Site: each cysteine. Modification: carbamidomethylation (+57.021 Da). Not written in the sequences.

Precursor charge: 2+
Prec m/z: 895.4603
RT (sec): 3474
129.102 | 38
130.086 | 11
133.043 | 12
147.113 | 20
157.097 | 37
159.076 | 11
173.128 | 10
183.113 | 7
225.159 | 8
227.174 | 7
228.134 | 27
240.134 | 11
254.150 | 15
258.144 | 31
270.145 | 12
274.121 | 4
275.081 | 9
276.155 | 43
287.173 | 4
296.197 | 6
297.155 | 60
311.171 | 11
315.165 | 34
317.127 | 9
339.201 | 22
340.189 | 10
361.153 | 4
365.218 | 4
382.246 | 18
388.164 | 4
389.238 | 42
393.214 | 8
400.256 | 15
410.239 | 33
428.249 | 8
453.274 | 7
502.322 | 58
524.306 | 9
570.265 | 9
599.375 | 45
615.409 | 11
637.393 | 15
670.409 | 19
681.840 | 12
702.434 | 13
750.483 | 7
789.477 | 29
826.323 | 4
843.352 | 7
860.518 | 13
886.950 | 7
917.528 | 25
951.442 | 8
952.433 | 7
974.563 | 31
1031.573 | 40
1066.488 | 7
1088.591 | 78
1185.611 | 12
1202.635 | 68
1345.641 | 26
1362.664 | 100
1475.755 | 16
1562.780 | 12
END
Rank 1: GVASICNGGGGASSILIEK
Estimated probability: 99%
Other candidates: -
Calculated monoisotopic mass: 1788.9040 Da
From protein: acetyl-CoA C-acetyltransferase (100117970, A0A7M7Q6S2)
Protein positions: 391-409
Species: Nasonia vitripennis
Neutral mass: 1788.906 Da
Stretches of unproven order: G1-V2, G11-A12
What each peak is: 147.113 [y1], 276.155 [y2], 389.238 [y3], 502.322 [y4], 615.409 [y5], 702.434 [y6], 789.477 [y7], 917.528 [y9], 1031.573 [y11], 1088.591 [y12], 1202.635 [y13], 1362.664 [y14], 681.840 [y14^2+], 1475.755 [y15], 1562.780 [y16], 157.097 [b2], 228.134 [b3], 315.165 [b4], 428.249 [b5], 130.086 [y1-NH3], 258.144 [y2-H2O], 1185.611 [y13-NH3], 1345.641 [y14-NH3], 297.155 [b4-H2O], 410.239 [b5-H2O], 570.265 [b6-H2O], 129.102 [a2], 287.173 [a4], 400.256 [a5], 886.950 [precursor-NH3^2+], 159.076 [internal AS], 227.174 [internal IL], 274.121 [internal IC], 275.081 [internal CN], 361.153 [internal SIC], 388.164 [internal ICN], 133.043 [immonium C(cam)]

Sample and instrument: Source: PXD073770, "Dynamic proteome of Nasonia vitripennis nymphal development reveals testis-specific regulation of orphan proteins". In terms of species, the sample is from Nasonia vitripennis. Digestion enzyme: trypsin. Analysis was carried out on Q Exactive HF.